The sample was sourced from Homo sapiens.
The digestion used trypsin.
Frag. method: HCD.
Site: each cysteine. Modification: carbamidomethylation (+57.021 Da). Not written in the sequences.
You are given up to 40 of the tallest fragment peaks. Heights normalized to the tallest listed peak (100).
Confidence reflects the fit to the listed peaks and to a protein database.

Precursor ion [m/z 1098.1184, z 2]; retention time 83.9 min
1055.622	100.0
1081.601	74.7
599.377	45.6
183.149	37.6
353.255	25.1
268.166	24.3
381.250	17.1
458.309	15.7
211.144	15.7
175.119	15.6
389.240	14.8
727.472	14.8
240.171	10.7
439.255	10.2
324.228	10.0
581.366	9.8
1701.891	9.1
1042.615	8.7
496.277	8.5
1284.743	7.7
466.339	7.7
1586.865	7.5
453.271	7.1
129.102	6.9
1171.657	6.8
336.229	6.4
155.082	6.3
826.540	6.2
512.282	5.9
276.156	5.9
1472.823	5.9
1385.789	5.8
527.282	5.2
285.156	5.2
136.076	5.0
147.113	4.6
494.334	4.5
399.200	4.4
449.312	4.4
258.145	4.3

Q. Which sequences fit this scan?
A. {"IGPILDNSTLQ(+0.98)SEVKPILEK": "98%"}

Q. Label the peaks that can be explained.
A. {"129.102": "y1-H2O+", "147.113": "y1+", "240.171": "a3+", "258.145": "y2-H2O+", "268.166": "b3+", "276.156": "y2+", "324.228": "PIL internal", "353.255": "a4+", "381.250": "b4+", "389.240": "y3+", "439.255": "PILD internal", "453.271": "PILE internal", "466.339": "a5+", "494.334": "b5+", "581.366": "y5-H2O+", "599.377": "y5+", "727.472": "y6+", "826.540": "y7+", "1042.615": "y9+", "1171.657": "y10+", "1284.743": "y11+", "1385.789": "y12+", "1472.823": "y13+", "1586.865": "y14+", "1701.891": "y15+"}

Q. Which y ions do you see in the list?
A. y1, y2, y3, y5, y6, y7, y9, y10, y11, y12, y13, y14 and y15.

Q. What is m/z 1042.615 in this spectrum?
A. m/z 1042.615 is due to y9+, that is, the last 9 residues (SEVKPILEK), charge 1+.